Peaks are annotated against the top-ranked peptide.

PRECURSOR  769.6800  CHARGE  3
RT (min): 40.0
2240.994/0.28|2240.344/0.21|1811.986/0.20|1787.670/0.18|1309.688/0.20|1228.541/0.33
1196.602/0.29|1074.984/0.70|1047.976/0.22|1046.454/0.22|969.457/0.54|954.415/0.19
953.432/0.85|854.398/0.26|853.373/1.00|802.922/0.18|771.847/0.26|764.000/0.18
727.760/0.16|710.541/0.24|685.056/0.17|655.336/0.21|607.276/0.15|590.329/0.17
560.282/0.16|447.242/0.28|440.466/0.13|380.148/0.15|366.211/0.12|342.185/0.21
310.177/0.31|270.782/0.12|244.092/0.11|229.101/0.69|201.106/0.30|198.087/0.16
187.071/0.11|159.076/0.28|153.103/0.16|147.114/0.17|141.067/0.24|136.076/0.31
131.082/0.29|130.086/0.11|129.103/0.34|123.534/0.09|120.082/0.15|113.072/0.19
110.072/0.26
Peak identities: 147.11 = y1 +K | 310.18 = y2 +Y | 447.24 = y3 +H | 1228.54 = y9 | 771.85 = y12++ +GEK | 853.37 = y13++ +Y | 953.43 = y15++ +SI | 1046.45 = y17++ +GE | 1074.98 = y18++ +G | 159.08 = b2 +GT | 129.10 = y1-H2O | 130.09 = y1-NH3 | 141.07 = b2-H2O | 198.09 = b3-H2O | 131.08 = a2 | 764.00 = prec-NH3+++ | 187.07 = internal GE | 244.09 = internal EN | 110.07 = Imm-H | 120.08 = Imm-F | 136.08 = Imm-Y
Possible peptides:
1. GTGGESIYGEKFEDENFHYK: good
Chemical formula: C103H143N25O36
Calculated mass: 2306.0128 Da
Intensity explained: 52%
From protein: Peptidyl-prolyl cis-trans isomerase D (PPID, Q08752)
Residues: 92-111
Protein's organism: Homo sapiens
Observed mass: 2306.018 Da
Order not fixed by the main ion series: G1-T2, G4-E5, S6-I7, G9-K11, F12-F17

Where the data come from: Taxonomy: Homo sapiens. Precursor fragmentation: HCD.